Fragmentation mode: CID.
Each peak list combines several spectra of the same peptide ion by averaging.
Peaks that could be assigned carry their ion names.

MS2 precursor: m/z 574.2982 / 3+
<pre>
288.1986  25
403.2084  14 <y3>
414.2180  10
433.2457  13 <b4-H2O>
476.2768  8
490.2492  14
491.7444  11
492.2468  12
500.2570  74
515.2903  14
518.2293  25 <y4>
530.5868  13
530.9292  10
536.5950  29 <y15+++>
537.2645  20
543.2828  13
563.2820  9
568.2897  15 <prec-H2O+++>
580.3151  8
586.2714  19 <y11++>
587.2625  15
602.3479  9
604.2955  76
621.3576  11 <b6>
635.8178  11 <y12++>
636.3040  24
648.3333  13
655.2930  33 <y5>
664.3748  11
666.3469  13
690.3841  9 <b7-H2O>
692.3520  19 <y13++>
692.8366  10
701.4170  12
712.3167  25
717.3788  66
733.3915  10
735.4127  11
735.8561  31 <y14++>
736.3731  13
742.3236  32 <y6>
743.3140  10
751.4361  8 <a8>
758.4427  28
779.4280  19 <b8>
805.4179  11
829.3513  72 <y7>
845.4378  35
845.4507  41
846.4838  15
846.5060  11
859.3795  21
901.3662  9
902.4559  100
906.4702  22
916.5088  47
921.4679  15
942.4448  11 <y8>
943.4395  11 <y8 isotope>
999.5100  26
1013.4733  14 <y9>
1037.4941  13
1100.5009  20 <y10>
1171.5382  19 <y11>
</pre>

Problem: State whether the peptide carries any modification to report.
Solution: Negative.

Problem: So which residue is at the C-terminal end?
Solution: R = arginine.

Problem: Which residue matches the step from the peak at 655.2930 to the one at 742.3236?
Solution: Gap of 87.0306 observed, consistent with residue mass 87.0320 for serine (S).

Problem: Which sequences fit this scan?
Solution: IHSLVASALSSHDMPR
Confidence: 0.99